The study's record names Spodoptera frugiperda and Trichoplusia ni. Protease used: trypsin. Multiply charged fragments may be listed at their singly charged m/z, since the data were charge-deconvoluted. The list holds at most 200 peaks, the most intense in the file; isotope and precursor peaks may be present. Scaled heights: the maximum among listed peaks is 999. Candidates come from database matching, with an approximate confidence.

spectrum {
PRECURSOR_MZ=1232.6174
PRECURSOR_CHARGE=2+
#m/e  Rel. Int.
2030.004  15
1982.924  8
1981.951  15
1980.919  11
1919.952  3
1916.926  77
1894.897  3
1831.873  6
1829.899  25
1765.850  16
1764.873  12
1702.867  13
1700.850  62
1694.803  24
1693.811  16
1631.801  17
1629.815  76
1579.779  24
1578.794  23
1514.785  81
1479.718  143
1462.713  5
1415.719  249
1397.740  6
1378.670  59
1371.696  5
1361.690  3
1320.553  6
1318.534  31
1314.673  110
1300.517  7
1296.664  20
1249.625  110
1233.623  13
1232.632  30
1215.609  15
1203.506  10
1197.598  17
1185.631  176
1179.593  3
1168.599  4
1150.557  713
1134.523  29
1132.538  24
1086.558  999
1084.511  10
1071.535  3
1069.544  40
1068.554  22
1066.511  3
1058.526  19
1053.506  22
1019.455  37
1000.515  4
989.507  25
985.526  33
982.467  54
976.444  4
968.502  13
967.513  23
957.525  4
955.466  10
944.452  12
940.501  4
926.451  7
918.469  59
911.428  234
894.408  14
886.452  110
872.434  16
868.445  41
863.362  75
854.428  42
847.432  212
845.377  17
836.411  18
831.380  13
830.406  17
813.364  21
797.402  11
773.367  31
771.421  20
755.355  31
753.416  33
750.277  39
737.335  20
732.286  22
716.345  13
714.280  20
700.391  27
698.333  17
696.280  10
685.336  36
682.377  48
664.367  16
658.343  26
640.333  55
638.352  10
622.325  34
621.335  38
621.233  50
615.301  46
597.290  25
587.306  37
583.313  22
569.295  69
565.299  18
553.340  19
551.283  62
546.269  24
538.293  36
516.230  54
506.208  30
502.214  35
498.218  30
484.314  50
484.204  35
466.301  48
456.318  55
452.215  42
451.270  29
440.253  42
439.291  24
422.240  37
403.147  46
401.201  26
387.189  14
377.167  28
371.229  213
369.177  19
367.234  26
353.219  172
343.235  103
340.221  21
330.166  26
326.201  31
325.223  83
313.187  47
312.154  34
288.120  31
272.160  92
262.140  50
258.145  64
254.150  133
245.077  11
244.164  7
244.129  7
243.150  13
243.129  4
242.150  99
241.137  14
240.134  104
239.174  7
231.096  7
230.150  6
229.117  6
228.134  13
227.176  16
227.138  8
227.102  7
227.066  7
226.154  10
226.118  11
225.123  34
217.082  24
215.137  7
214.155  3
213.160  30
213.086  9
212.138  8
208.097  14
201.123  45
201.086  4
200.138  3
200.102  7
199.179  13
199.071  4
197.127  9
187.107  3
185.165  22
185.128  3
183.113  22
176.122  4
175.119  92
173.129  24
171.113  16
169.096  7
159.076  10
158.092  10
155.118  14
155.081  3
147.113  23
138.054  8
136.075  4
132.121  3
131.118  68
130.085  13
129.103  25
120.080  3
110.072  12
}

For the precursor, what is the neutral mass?
2463.220 Da, where the mass equals 2 times (m/z − 1.00728).

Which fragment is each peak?
- 175.119: y1 +R
- 451.270: y3 +YI
- 538.293: y4 +S
- 685.336: y5 +M[Oxidation]
- 911.428: y7 +PE
- 982.467: y8 +A
- 1053.506: y9 +A
- 1150.557: y10 +P
- 1249.625: y11 +V
- 1378.670: y12 +E
- 1479.718: y13 +T
- 1578.794: y14 +V
- 1693.811: y15 +D
- 1980.919: y18 +SEA
- 171.113: b2 +IG
- 272.160: b3 +T
- 371.229: b4 +V
- 484.314: b5 +I
- 700.391: b7 +SE
- 771.421: b8 +A
- 886.452: b9 +D
- 985.526: b10 +V
- 1086.558: b11 +T
- 1215.609: b12 +E
- 1314.673: b13 +V
- 158.092: y1-NH3
- 621.335: y5-CH4SO
- 847.432: y7-CH4SO
- 894.408: y7-NH3
- 918.469: y8-CH4SO
- 989.507: y9-CH4SO
- 1132.538: y10-H2O
- 1185.631: y11-CH4SO
- 1415.719: y13-CH4SO
- 1514.785: y14-CH4SO
- 1629.815: y15-CH4SO
- 1700.850: y16-CH4SO
- 1829.899: y17-CH4SO
- 1916.926: y18-CH4SO
- 2030.004: y19-CH4SO
- 254.150: b3-H2O
- 353.219: b4-H2O
- 466.301: b5-H2O
- 553.340: b6-H2O
- 682.377: b7-H2O
- 753.416: b8-H2O
- 868.445: b9-H2O
- 967.513: b10-H2O
- 1068.554: b11-H2O
- 1197.598: b12-H2O
- 1296.664: b13-H2O
- 244.164: a3
- 343.235: a4
- 456.318: a5
- 957.525: a10
- 159.076: int(GT)
- 169.096: int(PA)
- 173.129: int(TV-CO)
- 183.113: int(TV-H2O)
- 185.165: int(VI-CO)
- 197.127: int(VP)
- 199.071: int(SE-H2O)
- 201.086: int(EA)
- 201.123: int(TV)
- 213.086: int(TE-H2O)
- 213.160: int(VI)
- 217.082: int(SE)
- 227.102: int(PE)
- 229.117: int(EV)
- 231.096: int(TE)
- 240.134: int(PAA)
- 258.145: int(GTV)
- 288.120: int(SEA)
- 312.154: int(ISE-H2O)
- 330.166: int(ISE)
- 369.177: int(AAPE)
- 387.189: int(ADVT)
- 401.201: int(ISEA)
- 403.147: int(SEAD)
- 136.075: immonium Y
- 176.122: y1 isotope
- 241.137: int(PAA) isotope
- 1694.803: y15 isotope

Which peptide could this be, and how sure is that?
IGTVISEADVTEVPAAPEM[Oxidation]SYIR
Estimated probability: 0.99

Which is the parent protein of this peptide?
Muscle-specific protein 300 kDa isoform X1 (LOC118265080, A0A9R0F4L3, Spodoptera frugiperda), residues 13719 to 13741; it is shared, with other genes numbering 1.

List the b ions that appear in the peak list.
b2, b3, b4, b5, b7, b8, b9, b10, b11, b12 and b13.